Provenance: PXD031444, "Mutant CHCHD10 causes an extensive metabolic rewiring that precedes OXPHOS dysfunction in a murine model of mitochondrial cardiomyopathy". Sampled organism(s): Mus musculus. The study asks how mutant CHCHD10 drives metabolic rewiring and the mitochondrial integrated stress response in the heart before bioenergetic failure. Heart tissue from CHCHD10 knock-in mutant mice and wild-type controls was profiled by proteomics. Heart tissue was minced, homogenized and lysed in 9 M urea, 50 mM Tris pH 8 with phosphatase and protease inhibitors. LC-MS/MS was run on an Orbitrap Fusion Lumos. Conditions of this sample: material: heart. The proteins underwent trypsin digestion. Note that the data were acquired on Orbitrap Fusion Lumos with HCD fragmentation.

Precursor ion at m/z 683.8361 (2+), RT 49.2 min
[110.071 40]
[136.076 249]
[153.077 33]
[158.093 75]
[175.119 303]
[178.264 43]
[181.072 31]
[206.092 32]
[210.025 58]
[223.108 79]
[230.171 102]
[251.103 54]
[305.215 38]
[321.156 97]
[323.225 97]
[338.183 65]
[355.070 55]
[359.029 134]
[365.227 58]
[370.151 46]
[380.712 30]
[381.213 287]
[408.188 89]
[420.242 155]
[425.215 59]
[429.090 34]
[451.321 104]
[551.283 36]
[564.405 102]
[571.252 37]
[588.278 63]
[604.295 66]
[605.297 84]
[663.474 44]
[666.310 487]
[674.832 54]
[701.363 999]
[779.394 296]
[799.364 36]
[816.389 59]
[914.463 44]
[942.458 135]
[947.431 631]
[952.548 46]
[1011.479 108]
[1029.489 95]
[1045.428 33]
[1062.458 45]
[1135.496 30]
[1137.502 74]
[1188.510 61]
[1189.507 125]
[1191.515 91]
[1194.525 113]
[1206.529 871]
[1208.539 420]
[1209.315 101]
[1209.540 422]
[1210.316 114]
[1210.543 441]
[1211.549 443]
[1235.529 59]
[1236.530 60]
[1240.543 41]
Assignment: [TMTpro]-DMDLYSYR (prob. 99%)
Elemental formula: C54[13C]7H92N12[15N]2O19S
Theoretical neutral mass: 1365.6559 Da
Explained intensity: 46%
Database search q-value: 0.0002
Source protein: Methylmalonate-semialdehyde/malonate-semialdehyde dehydrogenase [acylating], mitochondrial (Aldh6a1, Q9EQ20)
Species: Mus musculus
Fragment assignments: [(701.363, "y5"), (947.431, "y7"), (666.310, "b3"), (175.119, "y1"), (779.394, "b4"), (136.076, "Imm-Y"), (420.242, "b1"), (942.458, "b5"), (1011.479, "b6-H2O"), (321.156, "y2-NH3"), (1029.489, "b6"), (408.188, "y3-NH3"), (223.108, "YS-CO internal"), (158.093, "y1-NH3"), (338.183, "y2"), (588.278, "y4"), (816.389, "y6"), (425.215, "y3"), (251.103, "YS internal"), (674.832, "precursor-H2O²⁺"), (914.463, "a5"), (305.215, "tag ion"), (571.252, "y4-NH3"), (799.364, "y6-NH3"), (551.283, "b2")]